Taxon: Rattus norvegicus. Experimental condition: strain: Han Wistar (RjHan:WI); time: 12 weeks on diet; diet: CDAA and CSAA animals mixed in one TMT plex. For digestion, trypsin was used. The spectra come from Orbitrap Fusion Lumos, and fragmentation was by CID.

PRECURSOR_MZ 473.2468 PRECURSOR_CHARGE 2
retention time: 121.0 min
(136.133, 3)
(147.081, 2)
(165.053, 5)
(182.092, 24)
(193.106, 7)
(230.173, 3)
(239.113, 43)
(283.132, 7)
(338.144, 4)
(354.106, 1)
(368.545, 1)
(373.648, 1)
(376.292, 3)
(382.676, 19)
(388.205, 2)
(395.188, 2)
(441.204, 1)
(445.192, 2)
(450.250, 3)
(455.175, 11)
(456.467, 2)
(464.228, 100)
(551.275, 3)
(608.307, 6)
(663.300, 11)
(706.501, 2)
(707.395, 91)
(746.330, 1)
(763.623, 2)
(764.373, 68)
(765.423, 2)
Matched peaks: 395.188 -> y4; 450.250 -> b2; 608.307 -> b4; 707.395 -> b5; 464.228 -> p-H2O(2+); 230.173 -> cleaved tag
Peptide call: (tmt)-YGTGVGY (almost certain, 99%)
Molecular formula: C41[13C]4H65N8[15N]O13; Theoretical neutral mass: 944.4806 Da; Mass error: -1.7 ppm; Protein match: Acyl-CoA dehydrogenase family member 11 (Acad11, B3DMA2); Neutral mass: 944.479 Da; Termini: one end was not made by the enzyme